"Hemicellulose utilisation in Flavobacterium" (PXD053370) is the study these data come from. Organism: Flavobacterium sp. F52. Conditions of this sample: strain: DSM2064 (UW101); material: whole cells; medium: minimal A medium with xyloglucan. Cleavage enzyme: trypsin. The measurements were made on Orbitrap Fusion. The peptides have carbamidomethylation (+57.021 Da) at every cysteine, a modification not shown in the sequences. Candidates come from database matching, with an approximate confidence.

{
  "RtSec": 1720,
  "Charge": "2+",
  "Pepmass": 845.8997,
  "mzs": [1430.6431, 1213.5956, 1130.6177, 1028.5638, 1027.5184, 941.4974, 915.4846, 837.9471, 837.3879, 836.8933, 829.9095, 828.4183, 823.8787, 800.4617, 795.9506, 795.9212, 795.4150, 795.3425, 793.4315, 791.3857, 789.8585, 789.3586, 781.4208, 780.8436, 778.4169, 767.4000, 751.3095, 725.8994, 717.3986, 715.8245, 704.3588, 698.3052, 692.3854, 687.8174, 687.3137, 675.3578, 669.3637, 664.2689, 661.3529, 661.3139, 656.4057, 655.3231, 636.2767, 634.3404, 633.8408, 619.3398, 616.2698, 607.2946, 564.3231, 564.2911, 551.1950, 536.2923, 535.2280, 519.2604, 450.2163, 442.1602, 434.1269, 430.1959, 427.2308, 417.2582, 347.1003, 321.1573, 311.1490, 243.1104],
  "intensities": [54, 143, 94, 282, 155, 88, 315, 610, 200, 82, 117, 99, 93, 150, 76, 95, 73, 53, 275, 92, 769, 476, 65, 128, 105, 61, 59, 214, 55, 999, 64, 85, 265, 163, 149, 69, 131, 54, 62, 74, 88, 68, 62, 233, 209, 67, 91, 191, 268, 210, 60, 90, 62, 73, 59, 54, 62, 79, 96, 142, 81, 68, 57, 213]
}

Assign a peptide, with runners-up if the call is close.
IFGCGESFTQFNKR (prob. 99%)

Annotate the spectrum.
417.2582: y(3)
564.3231: y(4)
692.3854: y(5)
793.4315: y(6)
1027.5184: y(8)
1213.5956: y(10)
607.2946: y(10)^2
687.3137: y(11)^2
1430.6431: y(12)
715.8245: y(12)^2
789.3586: y(13)^2
535.2280: b(5)
664.2689: b(6)
751.3095: b(7)
675.3578: y(5)-NH3
780.8436: y(13)-NH3^2
636.2767: a(6)
836.8933: p-H2O^2
837.3879: p-NH3^2
347.1003: int(CGE)
687.8174: y(11)^2+i
789.8585: y(13)^2+i